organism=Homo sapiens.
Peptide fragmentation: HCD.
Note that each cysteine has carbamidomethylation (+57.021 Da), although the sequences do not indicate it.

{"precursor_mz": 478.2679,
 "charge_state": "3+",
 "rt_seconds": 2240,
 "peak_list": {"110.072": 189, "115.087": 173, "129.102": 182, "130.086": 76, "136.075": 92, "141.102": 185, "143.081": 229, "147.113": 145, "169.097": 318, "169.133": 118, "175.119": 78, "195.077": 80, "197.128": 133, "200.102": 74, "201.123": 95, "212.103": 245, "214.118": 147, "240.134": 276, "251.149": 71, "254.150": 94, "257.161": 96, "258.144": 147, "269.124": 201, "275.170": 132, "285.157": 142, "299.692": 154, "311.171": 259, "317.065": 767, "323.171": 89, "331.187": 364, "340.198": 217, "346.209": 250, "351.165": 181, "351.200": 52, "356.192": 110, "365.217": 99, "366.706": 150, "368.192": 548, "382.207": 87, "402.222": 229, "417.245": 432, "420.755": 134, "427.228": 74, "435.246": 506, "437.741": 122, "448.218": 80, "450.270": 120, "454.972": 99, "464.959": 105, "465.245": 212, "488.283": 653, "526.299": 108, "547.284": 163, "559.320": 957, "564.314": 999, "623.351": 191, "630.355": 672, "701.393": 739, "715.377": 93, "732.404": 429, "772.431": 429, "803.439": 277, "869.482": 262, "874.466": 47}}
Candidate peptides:
1) NPGVPVPAAAAAAAQK, fairly high
2) PNGVPVPAAAAAAAQK, very low
The order of two neighbouring residues is in doubt.
Modified residues: none | Error: -1.1 ppm | Protein: Muscleblind-like protein 1 (MBNL1, Q9NR56) | Position in protein: 160-175 | Organism: Homo sapiens | Order not fixed by the main ion series: N1-P2
Peaks accounted for, assuming the first: 115.087 = int. AA-CO | 129.102 = y1-H2O | 130.086 = y1-NH3 | 141.102 = int. PA-CO | 143.081 = int. AA | 147.113 = y1 | 169.097 = int. PA | 169.133 = int. VP-CO | 195.077 = b2-NH3 | 197.128 = int. VP | 200.102 = int. AQ | 212.103 = b2 | 214.118 = int. AAA | 240.134 = int. PAA | 254.150 = int. PGV | 257.161 = y2-H2O | 258.144 = y2-NH3 | 269.124 = b3 | 275.170 = y2 | 285.157 = int. AAAA | 311.171 = int. PAAA | 340.198 = a4 | 346.209 = y3 | 351.165 = b4-NH3 | 351.200 = y8++ | 365.217 = int. PVPA | 368.192 = b4 | 382.207 = int. PAAAA | 417.245 = y4 | 435.246 = y10++ | 448.218 = b5-NH3 | 450.270 = int. PGVPV | 465.245 = b5 | 488.283 = y5 | 547.284 = b6-NH3 | 559.320 = y6 | 564.314 = b6 | 630.355 = y7 | 701.393 = y8 | 715.377 = b8-NH3 | 732.404 = b8 | 772.431 = y9 | 803.439 = b9 | 869.482 = y10